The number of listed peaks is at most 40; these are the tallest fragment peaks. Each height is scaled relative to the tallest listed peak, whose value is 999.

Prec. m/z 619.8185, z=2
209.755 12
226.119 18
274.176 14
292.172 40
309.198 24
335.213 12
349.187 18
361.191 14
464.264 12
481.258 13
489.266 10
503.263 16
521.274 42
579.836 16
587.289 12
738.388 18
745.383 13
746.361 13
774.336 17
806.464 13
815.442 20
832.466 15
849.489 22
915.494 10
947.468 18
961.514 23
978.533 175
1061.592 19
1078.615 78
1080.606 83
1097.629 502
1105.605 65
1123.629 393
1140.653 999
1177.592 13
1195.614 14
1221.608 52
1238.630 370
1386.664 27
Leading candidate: R[+6.0201]ES[+79.9663]R[+6.0201]PWPGR[+6.0201] - favoured, 80%
Neutral mass: 1237.622 Da
Interpreted peaks:
* 335.213 = y3
* 947.468 = y7
* 292.172 = b2
* 849.489 = y7-H3PO4
* 978.533 = y8-H3PO4
* 361.191 = b3-H3PO4
* 1238.630 = precursor

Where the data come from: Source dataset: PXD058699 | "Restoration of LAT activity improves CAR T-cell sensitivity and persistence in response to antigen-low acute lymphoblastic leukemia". Sample organism: Homo sapiens. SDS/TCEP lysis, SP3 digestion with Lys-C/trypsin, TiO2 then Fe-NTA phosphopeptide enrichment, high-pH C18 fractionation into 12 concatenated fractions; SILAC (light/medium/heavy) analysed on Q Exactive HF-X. Peptides were produced with trypsin as the protease. Data were collected on Q Exactive HF-X. Multiply charged fragments may be listed at their singly charged m/z, since the data were charge-deconvoluted.